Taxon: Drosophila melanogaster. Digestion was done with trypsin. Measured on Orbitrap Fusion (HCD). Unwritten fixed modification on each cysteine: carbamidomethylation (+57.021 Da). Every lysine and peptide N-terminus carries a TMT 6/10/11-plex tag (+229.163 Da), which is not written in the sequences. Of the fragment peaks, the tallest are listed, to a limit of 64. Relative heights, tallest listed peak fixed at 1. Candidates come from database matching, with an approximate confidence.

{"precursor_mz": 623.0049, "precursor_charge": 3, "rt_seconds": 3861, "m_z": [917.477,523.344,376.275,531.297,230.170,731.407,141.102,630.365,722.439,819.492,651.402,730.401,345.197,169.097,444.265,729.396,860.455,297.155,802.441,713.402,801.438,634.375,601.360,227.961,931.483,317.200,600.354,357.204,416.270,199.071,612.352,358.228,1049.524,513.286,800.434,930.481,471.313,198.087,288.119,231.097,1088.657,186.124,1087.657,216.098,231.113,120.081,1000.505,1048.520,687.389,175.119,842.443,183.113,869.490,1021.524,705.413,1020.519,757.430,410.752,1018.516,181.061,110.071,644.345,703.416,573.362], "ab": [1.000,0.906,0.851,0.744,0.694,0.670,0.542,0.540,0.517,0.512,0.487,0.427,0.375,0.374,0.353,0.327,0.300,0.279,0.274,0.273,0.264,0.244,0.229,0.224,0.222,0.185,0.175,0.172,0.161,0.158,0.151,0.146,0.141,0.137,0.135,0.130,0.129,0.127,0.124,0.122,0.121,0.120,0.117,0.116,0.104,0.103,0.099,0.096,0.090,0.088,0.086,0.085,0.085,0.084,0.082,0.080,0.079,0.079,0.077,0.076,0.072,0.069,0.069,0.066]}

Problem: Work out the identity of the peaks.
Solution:
immonium F: 120.081
int(PA-28): 141.102
int(PA): 169.097
cleaved tag: 230.170
int(TE): 231.097
int(TEG): 288.119
int(PAQ): 297.155
a1: 317.200
b1: 345.197
y1: 376.275
a2: 416.270
b2: 444.265
b3-18: 513.286
y2: 523.344
b3: 531.297
b4-18: 612.352
b4: 630.365
y3-17: 634.375
y3: 651.402
a5: 703.416
y4-17: 705.413
b5-18: 713.402
y4: 722.439
b5: 731.407
y5: 819.492
b6-18: 842.443
b6: 860.455
b7: 917.477
a8: 1020.519
a8 M+1: 1021.524
b8: 1048.520

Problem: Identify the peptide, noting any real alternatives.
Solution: DVSVTEGMPAQFK, probability 99%

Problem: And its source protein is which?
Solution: Titin (sls, Q9I7U4), residues 4710 to 4722 (not unique: other genes encoding it, 1).

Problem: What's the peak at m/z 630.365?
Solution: Identity of m/z 630.365: b4 - the first 4 residues (DVSV), charge 1+.

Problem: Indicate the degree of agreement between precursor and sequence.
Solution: Calc. m/z 623.0060, error -1.8 ppm.